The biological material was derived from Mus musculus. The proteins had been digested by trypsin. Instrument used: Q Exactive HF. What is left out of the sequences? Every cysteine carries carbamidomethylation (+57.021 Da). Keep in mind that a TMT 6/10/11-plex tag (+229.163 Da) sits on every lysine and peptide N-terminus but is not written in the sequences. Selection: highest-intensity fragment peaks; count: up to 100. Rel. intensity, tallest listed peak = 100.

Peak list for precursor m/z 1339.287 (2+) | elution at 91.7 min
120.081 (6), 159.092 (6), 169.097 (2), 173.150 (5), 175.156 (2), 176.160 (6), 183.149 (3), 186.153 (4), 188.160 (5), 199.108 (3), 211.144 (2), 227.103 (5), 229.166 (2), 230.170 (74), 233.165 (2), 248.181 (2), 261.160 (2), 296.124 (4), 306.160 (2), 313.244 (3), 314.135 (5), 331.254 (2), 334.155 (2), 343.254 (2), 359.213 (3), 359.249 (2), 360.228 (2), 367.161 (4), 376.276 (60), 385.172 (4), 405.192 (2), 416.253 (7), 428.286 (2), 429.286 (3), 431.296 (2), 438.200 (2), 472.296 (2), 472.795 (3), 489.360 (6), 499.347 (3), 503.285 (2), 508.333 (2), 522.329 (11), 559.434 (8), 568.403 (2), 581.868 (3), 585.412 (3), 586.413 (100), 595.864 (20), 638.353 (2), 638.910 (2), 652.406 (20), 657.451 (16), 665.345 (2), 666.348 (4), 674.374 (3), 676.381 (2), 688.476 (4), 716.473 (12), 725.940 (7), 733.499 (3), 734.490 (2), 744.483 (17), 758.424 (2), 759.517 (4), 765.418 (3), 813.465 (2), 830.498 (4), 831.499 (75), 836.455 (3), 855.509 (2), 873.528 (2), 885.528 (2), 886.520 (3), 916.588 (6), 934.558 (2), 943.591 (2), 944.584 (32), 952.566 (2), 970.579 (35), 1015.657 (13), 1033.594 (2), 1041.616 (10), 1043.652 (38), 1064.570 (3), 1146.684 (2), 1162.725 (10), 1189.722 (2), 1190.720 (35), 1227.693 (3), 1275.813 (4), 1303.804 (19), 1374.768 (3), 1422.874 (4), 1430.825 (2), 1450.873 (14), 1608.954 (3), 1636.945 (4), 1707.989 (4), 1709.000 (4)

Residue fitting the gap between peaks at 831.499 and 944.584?
Peak-to-peak difference 113.085; matches leucine or isoleucine (L/I), residue mass 113.084.

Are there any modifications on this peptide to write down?
No.

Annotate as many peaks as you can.
376.276  y1
489.360  y2
586.413  y3
657.451  y4
744.483  y5
873.528  y6
970.579  y7
1041.616  y8
1227.693  y9
1374.768  y10
716.473  b2
831.499  b3
944.584  b4
1043.652  b5
1190.720  b6
1303.804  b7
1450.873  b8
725.940  b8^2
1636.945  b9
1707.989  b10
359.249  y1-17
568.403  y3-18
855.509  y6-18
952.566  y7-18
559.434  a1
688.476  a2
916.588  a4
1015.657  a5
1162.725  a6
1275.813  a7
1422.874  a8
1608.954  a9
169.097  AP internal
183.149  PL-28 internal
199.108  PE-28 internal
211.144  PL internal
227.103  PE internal
233.165  FI-28 internal
261.160  FI internal
296.124  PES-18 internal
306.160  FW-28 internal
314.135  PES internal
334.155  FW internal
360.228  LVF internal
385.172  APES internal
405.192  FWA internal
120.081  Imm-F
159.092  Imm-W
230.170  tag ion
1709.000  b10+i

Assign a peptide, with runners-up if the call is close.
KEDLVFIFWAPESAPLK
Certainty: confident
Runners-up: none in contention

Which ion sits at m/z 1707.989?
The ion observed at m/z 1707.989 is b10. It represents the first 10 residues (KEDLVFIFWA), charge 1+.